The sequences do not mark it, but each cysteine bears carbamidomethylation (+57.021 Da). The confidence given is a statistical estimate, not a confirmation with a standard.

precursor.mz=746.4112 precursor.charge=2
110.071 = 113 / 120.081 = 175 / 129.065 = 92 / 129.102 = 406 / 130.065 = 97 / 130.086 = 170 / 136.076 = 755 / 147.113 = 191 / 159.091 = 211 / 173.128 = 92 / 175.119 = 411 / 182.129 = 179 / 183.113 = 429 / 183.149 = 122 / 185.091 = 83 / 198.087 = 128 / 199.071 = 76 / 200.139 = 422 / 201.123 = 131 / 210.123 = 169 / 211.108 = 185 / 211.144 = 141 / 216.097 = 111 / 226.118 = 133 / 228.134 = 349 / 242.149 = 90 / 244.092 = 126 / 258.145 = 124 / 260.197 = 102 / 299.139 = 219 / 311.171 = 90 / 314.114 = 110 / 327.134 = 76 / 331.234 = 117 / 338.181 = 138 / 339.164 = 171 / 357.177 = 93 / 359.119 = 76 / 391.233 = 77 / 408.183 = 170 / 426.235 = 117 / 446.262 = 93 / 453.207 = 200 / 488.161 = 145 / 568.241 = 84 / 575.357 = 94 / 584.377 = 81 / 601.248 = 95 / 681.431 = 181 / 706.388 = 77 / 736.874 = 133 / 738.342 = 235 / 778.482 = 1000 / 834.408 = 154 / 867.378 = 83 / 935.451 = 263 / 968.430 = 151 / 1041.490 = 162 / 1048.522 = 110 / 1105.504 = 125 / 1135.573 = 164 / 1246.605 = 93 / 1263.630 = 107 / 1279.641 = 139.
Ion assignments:
| m/z | ion |
|---|---|
| 129.102 | y1-H2O+ |
| 130.086 | y1-NH3+ |
| 147.113 | y1+ |
| 200.139 | a2+ |
| 210.123 | b2-H2O+ |
| 211.108 | b2-NH3+ |
| 228.134 | b2+ |
| 242.149 | int(ALG) |
| 339.164 | b3-H2O+ |
| 357.177 | b3+ |
| 359.119 | int(NED) |
| 391.233 | int(PPPV) |
| 488.161 | int(NEDE) |
| 575.357 | int(PPPVAL) |
| 584.377 | y6+ |
| 601.248 | b5+ |
| 681.431 | y7+ |
| 778.482 | y8+ |
Best hit: INEDEIPPPVALGK, strong, 90%
Modifications: none
Molecular formula: C67H110N16O22
Mass error: +6.6 ppm
Cleavages seen: 7 of 13
From protein: Coiled-coil and C2 domain-containing protein 1B (CC2D1B, Q5T0F9)
Protein's organism: Homo sapiens
Precursor neutral mass: 1490.808 Da
Stretches of unproven order: I1-N2, D4-E5, P9-G13
Likely co-fragmented peptide: QVQSLTCEVDALK/2 at m/z 745.88, with y2+ 260.197, y3+ 331.234, y4+ 446.262, y7+ 834.408, y8+ 935.451, y10+ 1135.573, y11+ 1263.630

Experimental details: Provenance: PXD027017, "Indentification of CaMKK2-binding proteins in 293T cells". Species: Homo sapiens. Conditions of this sample: strain: HEK293T; material: cells; genotype: Flag empty vector; treatment: pull-down control (Flag empty vector); extract: anti-Flag immunoprecipitate. Proteins were subjected to digestion with trypsin. Instrument: Q Exactive, HCD.